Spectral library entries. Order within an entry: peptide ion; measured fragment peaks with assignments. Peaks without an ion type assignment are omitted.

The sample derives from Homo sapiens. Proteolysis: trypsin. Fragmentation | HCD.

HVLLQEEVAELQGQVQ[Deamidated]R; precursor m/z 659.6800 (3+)
<peaks>
110.0709, 0.03 <immonium H>
173.0903, 0.06 <internal AE-CO>
175.1171, 0.32 <y(1)>
201.0849, 0.12 <internal AE>
209.1384, 0.06 <a(2)>
229.1147, 0.06 <internal EV>
237.1319, 0.08 <b(2)>
241.0797, 0.10 <internal EE-H2O>
242.1482, 0.08 <internal LQ>
259.0895, 0.10 <internal EE>
304.1579, 0.19 <y(2)>
332.2037, 0.09 <b(3)-H2O>
350.2151, 0.12 <b(3)>
360.7020, 0.09 <b(6)^2+>
403.2259, 0.08 <y(3)>
425.2222, 0.12 <b(7)^2+>
463.2987, 0.32 <b(4)>
474.7562, 0.20 <b(8)^2+>
531.2826, 0.09 <y(4)>
588.3052, 1.00 <y(5)>
591.3537, 0.32 <b(5)>
699.3408, 0.23 <y(6)-NH3>
716.3613, 0.74 <y(6)>
720.3950, 0.35 <b(6)>
829.4439, 0.34 <y(7)>
849.4409, 0.82 <b(7)>
948.5090, 0.34 <b(8)>
958.4933, 0.27 <y(8)>
1019.5351, 0.09 <b(9)>
1029.5219, 0.22 <y(9)>
1148.5873, 0.20 <b(10)>
1149.5911, 0.20 <b(10) M+1>
</peaks>
Reliability: 0.99

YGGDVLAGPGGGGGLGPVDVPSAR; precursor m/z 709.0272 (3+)
<peaks>
127.0865, 0.21 <internal GP-CO>
136.0757, 0.36 <immonium Y>
143.1178, 0.32 <internal GL-CO>
155.0811, 0.29 <internal GP>
157.1329, 0.16 <internal LA-CO>
169.1334, 0.35 <internal PV-CO>
171.1129, 0.16 <internal GL>
175.1193, 0.28 <y(1)>
185.1277, 0.15 <internal LA>
185.1646, 0.18 <internal VL-CO>
197.1282, 0.25 <internal PV>
213.1595, 0.15 <internal VL>
228.1330, 0.06 <internal GGL>
312.1549, 0.19 <internal PVD>
369.1743, 0.13 <internal GPVD>
393.1390, 0.14 <b(4)>
420.7316, 0.50 <y(8)^2+>
430.2408, 1.00 <y(4)>
449.2419, 0.09 <y(9)^2+>
492.2057, 0.09 <b(5)>
529.3083, 0.81 <y(5)>
644.3356, 0.69 <y(6)>
696.8636, 0.07 <y(16)^2+>
697.3604, 0.08 <y(16)^2+ M+1>
725.3757, 0.25 <y(17)^2+>
743.3994, 0.22 <y(7)>
751.8820, 0.06 <y(18)-H2O^2+>
840.4582, 0.61 <y(8)>
897.4833, 0.54 <y(9)>
1115.5022, 0.15 <b(14)>
</peaks>
Reliability: 0.99